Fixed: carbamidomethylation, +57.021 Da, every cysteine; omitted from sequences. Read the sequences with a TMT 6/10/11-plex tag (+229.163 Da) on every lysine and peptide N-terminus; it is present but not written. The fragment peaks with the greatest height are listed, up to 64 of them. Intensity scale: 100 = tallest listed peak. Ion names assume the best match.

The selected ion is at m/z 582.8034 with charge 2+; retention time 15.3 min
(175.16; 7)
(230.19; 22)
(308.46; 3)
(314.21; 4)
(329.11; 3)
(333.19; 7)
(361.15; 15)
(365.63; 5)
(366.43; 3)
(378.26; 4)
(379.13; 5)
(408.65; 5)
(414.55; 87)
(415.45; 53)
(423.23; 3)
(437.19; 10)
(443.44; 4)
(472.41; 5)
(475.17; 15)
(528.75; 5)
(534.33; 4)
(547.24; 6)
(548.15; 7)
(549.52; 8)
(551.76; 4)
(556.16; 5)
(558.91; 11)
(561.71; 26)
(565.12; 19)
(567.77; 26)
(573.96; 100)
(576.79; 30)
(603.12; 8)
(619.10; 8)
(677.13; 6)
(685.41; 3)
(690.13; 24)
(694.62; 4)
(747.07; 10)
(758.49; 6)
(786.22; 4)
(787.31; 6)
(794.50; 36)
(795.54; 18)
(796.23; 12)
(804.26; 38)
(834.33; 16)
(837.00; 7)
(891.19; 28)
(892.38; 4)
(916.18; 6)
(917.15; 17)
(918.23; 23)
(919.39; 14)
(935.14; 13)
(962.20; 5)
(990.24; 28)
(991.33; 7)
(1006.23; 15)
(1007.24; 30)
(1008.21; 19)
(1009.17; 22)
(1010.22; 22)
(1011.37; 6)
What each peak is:
175.16 → y1+
603.12 → y7+
804.26 → y9+
361.15 → b1+
619.10 → b4+
747.07 → b6+
834.33 → b7+
891.19 → b8+
990.24 → b9+
786.22 → y9-H2O+
787.31 → y9-NH3+
333.19 → a1+
534.33 → a3+
475.17 → b2+ or y5+
690.13 → y8+ or b5+
573.96 → parent-H2O++
892.38 → b8+ isotope
991.33 → b9+ isotope
Peptide call: MNSGAGSGVR (near certain)
Modified residues: only the fixed ones | Formula: C43[13C]4H82N15[15N]O16S | Error: +0.2 ppm | Cleavages seen: 7 of 9 | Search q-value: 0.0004 | Organism: Mus musculus | Observed mass: 1163.592 Da | Residues the ladder does not order: N2-S3, A5-G6

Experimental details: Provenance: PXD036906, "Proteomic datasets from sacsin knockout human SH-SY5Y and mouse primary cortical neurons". The sample was sourced from Mus musculus. Cleaved with trypsin. Fragmentation type: CID. Expect fragment mass errors of up to 0.5 m/z.